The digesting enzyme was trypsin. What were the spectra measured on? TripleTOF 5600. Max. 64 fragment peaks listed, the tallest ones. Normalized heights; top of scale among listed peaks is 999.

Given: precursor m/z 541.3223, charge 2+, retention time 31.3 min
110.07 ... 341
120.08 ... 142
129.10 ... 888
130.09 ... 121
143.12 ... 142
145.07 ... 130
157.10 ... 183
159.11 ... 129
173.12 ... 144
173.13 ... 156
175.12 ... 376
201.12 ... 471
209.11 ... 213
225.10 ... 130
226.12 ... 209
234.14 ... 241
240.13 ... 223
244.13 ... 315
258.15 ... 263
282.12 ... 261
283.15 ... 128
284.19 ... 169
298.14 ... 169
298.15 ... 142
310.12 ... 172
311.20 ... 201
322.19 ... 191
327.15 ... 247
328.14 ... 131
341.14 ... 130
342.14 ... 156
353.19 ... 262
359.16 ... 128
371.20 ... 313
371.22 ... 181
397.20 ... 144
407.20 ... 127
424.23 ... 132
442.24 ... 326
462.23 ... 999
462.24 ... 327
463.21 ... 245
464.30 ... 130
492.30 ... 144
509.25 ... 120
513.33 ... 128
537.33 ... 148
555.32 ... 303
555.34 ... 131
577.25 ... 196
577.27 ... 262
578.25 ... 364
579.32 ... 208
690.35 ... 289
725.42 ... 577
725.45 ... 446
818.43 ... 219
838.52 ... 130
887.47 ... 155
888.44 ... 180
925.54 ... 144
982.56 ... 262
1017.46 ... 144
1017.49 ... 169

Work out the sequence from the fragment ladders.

A precursor at m/z 541.3223 with charge 2+ means a neutral mass of 1080.630 Da.

Beginning at water plus a proton (19.018), read the y ions from the C-terminus:
y2 234.14: +215.12 = possibly K + S (order not shown)
y3 371.20: +137.06 = H
y4 442.24: +71.04 = A
y5 555.32: +113.08 = L/I
y7 725.42: +170.10 = possibly A + V, or G + L/I (order not shown)
y8 838.52: +113.10 = L/I
y9 925.54: +87.02 = S
y10 982.56: +57.02 = G
From: last y ion; to: whole peptide (MH+); difference: 99.08 = V

b-ion ladder, read starting at the N-terminus, from a single proton (1.007):
b? 157.10: +156.09 = possibly R, or G + V (order not shown)
b? 244.13: +87.03 = S

What the steps support is VGSL[gap 170.10]LAH[gap 215.12]; they leave the rest open. Leu and Ile weigh the same, so both are written L.

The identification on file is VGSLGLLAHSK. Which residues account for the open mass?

170.10 Da is GL, whose residues add up to 170.106.
215.12 Da is SK, whose residues add up to 215.127.
The whole peptide comes to 1080.629 Da, against 1080.630 measured.

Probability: 0.99
Peak labels: 110.07 is immonium H; 129.10 is a2+; 157.10 is b2+; 226.12 is b3-H2O+; 234.14 is y2+; 244.13 is b3+; 284.19 is LGL internal; 353.19 is y3-H2O+; 371.20 is y3+; 424.23 is y4-H2O+; 442.24 is y4+; 555.32 is y5+; 725.42 is y7+; 838.52 is y8+; 925.54 is y9+; 982.56 is y10+